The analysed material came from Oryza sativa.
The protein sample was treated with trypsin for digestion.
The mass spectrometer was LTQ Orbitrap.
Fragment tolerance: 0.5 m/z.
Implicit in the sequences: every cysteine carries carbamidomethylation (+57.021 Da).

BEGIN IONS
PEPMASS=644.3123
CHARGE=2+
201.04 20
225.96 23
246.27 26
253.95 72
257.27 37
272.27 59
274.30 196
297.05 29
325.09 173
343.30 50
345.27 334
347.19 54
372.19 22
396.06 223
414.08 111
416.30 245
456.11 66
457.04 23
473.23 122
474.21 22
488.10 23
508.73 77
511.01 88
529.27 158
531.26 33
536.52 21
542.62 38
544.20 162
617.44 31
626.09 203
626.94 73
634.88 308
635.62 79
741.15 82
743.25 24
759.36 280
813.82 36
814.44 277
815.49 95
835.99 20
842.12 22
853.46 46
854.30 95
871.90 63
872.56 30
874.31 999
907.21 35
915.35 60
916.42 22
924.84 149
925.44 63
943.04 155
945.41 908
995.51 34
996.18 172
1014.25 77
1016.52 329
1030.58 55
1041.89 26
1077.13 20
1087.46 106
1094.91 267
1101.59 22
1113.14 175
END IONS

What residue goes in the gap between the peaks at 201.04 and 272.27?
The separation is 71.23, consistent with alanine (A) at residue mass 71.04.

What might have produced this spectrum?
EAAAADDDLAAVR
ID confidence: near certain

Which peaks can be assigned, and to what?
b2 = 201.04, b3-H2O = 253.95, y2-NH3 = 257.27, b3 = 272.27, y2 = 274.30, b4-H2O = 325.09, b4 = 343.30, y3 = 345.27, b5-H2O = 396.06, b5 = 414.08, y4 = 416.30, y9 2+ = 473.23, y10 2+ = 508.73, y5 or b6 = 529.27, y11 2+ = 544.20, b7-H2O = 626.09, b7-H2O isotope = 626.94, p-H2O 2+ = 634.88, b8-H2O = 741.15, y7 or b8 = 759.36, b9-H2O = 854.30, y8 = 874.31, a10 = 915.35, b10-H2O = 925.44, y9 = 945.41, b11 = 1014.25, y10 = 1016.52, y11 = 1087.46

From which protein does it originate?
Os10g0495300 protein (Os10g0495300, Q0IWQ1), residues 77 to 89; number of other genes with the same peptide: 2.